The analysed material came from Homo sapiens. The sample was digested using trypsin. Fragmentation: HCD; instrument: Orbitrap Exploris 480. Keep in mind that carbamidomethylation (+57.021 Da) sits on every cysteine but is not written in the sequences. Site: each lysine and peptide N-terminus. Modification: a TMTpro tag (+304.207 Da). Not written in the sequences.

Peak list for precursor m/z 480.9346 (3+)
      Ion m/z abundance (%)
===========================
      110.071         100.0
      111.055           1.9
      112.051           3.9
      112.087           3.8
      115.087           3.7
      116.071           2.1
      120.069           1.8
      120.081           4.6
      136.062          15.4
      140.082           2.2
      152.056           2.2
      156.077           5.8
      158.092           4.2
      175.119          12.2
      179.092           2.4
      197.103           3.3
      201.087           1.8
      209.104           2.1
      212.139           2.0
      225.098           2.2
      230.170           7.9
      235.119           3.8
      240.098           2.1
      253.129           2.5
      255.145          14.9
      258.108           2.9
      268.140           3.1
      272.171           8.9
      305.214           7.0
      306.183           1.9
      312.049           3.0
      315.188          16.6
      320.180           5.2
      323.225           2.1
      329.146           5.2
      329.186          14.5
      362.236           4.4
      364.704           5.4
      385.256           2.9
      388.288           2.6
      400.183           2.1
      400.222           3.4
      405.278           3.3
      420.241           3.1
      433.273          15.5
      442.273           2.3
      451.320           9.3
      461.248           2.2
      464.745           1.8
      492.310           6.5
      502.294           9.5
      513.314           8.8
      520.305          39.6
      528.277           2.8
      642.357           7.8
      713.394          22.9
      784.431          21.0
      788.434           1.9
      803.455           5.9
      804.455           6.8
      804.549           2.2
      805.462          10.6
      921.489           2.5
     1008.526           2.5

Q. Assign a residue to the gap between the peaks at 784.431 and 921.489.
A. With a residue mass of 137.059, histidine (H) matches the gap of 137.058.

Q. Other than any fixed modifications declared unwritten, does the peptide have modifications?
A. Modifications to report: none.

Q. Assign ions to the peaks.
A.
175.12	y1
272.17	y2
385.26	y3
513.31	y4
642.36	y5
713.39	y6
784.43	y7
921.49	y8
461.25	y8++
1008.53	y9
362.24	b1
433.27	b2
520.31	b3
329.19	b4++
364.70	b5++
400.22	b6++
464.75	b7++
158.09	y1-NH3
255.15	y2-NH3
502.29	b3-H2O
320.18	b4-H2O++
405.28	a2
492.31	a3
197.10	int(SH-CO)
201.09	int(AE)
209.10	int(HA)
225.10	int(SH)
240.10	int(EQ-H2O)
258.11	int(EQ)
329.15	int(AEQ)
400.18	int(AAEQ)
110.07	imm. H
112.09	imm. R-NH3
305.21	cleaved tag

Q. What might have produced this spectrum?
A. GASHAAEQLPR
Confidence: 99%

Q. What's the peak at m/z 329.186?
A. The ion at m/z 329.186 is b4++, corresponding to the first 4 residues (GASH), charge 2+.

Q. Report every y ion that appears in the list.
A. y1, y2, y3, y4, y5, y6, y7, y8 and y9.

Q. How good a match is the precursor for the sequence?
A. The error is +1.0 ppm relative to the theoretical m/z of 480.9341.

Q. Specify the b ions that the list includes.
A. b1, b2, b3, b4, b5, b6 and b7.